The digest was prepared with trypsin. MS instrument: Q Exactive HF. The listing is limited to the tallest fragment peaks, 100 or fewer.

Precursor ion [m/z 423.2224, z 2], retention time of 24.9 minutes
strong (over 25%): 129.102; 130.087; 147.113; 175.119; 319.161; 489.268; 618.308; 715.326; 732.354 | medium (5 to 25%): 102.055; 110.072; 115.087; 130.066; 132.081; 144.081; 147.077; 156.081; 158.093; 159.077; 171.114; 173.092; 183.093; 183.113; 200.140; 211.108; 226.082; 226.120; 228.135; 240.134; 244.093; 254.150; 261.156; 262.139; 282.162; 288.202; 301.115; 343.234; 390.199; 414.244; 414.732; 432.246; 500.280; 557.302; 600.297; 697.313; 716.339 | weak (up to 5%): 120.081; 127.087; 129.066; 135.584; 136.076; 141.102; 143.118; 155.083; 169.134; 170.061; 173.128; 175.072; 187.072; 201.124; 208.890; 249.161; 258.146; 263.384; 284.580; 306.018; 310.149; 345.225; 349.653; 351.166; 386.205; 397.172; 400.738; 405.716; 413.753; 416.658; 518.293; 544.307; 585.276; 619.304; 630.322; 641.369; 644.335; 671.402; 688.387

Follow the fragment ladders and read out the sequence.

The precursor has m/z 423.2224 and charge 2+, which gives a neutral mass of 844.430 Da.

From a start of water plus a proton (19.018), the y ions read from the C-terminal end:
y1 147.113: +128.095 = K
y2 262.139: +115.026 = D
y3 319.161: +57.022 = G
y4 432.246: +113.085 = L/I
y5 489.268: +57.022 = G
y6 618.308: +129.040 = E
y7 732.354: +114.046 = N
Subtract the last y ion from the whole peptide (MH+): 113.08 = L/I

INEGIGDK matches; calculated mass 844.429 Da. These steps cannot tell L from I.

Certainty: firm, 99%
Interpreted peaks:
- 102.055: Imm-E
- 129.102: y1-H2O
- 130.087: y1-NH3
- 143.118: internal-GI-CO
- 147.113: y1
- 159.077: internal-EG-CO
- 171.114: internal-GI
- 187.072: internal-EG
- 200.140: a2
- 211.108: b2-NH3
- 226.082: internal-NE-H2O
- 228.135: b2
- 244.093: internal-NE
- 262.139: y2
- 301.115: internal-NEG
- 319.161: y3
- 397.172: b4-NH3
- 432.246: y4
- 489.268: y5
- 600.297: y6-H2O
- 618.308: y6
- 715.326: y7-NH3
- 732.354: y7